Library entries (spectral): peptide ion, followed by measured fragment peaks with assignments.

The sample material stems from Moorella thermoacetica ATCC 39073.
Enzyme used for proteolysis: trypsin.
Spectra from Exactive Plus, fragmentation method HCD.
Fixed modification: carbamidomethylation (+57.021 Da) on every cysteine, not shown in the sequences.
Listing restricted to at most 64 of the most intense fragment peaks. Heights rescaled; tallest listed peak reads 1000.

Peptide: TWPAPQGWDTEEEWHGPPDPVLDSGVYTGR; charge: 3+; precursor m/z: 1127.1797
260.14 (463) <a2>
283.14 (61) <int(PQG)>
288.13 (519) <b2>
385.18 (65) <b3>
441.22 (44)
456.22 (52) <b4>
496.25 (66) <y4>
584.24 (96) <int(PQGWD)>
698.28 (44)
736.87 (154) <y14++>
737.37 (164) <y14++ iso1>
739.37 (371) <y7>
765.38 (52) <y15++>
765.88 (59) <y15++ iso1>
833.91 (56) <y16++>
854.40 (93) <y8>
881.36 (122)
881.86 (168)
882.35 (72)
927.45 (53)
965.91 (56)
967.48 (89) <y9>
969.77 (74)
975.45 (253)
975.77 (678)
976.75 (60)
999.45 (80)
1031.47 (47) <y28+++>
1031.80 (165) <y28+++ iso1>
1072.42 (49)
1096.05 (76)
1163.60 (1000) <y11>
1171.04 (62) <y21++>
1171.53 (128) <y21++ iso1>
1228.55 (70) <y22++>
1229.54 (80)
1321.60 (47) <y23++>
1322.08 (77)
1350.10 (162) <y24++>
1350.60 (311) <y24++ iso1>
1375.67 (97) <y13>
1395.55 (69)
1405.62 (45) <y25-NH3++>
1452.57 (84)
1453.57 (85)
1454.15 (43) <y26-NH3++>
1454.61 (74)
1462.65 (177) <y26++>
1463.15 (464) <y26++ iso1>
1472.73 (206) <y14>
1498.67 (50)
1529.75 (316) <y15>
1536.61 (63)
1546.70 (97) <y28++>
1547.20 (299) <y28++ iso1>
1548.15 (148)
1563.64 (53)
1564.66 (60)
1620.67 (62)
1666.82 (69) <y16>
1667.79 (63)
1761.70 (98)
1929.83 (75)
1930.81 (103)
Match probability: 0.99